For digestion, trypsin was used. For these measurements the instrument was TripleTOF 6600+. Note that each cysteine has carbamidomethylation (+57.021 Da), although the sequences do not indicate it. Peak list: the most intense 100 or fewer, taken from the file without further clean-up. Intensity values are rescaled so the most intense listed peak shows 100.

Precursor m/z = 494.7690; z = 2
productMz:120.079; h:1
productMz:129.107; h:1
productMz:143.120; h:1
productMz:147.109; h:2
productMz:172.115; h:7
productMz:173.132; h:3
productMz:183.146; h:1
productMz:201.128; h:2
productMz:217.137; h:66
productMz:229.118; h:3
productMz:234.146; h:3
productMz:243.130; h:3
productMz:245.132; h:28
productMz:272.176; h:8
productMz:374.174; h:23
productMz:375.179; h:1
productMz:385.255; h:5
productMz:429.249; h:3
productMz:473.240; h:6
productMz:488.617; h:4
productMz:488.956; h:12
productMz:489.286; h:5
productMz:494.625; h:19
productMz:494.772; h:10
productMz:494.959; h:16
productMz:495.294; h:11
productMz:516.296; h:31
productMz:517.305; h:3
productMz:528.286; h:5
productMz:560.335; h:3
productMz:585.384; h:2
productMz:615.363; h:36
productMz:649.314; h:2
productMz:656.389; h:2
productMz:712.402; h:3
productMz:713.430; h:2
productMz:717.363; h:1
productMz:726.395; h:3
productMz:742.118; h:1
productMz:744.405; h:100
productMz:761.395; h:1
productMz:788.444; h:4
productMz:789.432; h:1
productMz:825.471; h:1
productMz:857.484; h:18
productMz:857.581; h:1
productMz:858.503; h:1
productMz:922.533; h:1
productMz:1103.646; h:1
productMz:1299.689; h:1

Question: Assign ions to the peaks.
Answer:
385.255  y3
516.296  y4
615.363  y5
744.405  y6
857.484  y7
429.249  y7^2
245.132  b2
374.174  b3
473.240  b4
717.363  b6
726.395  y6-H2O
217.137  a2
494.772  precursor^2
229.118  int. EV
375.179  b3+i

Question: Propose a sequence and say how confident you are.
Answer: MIEVMLPR
Reliability: confident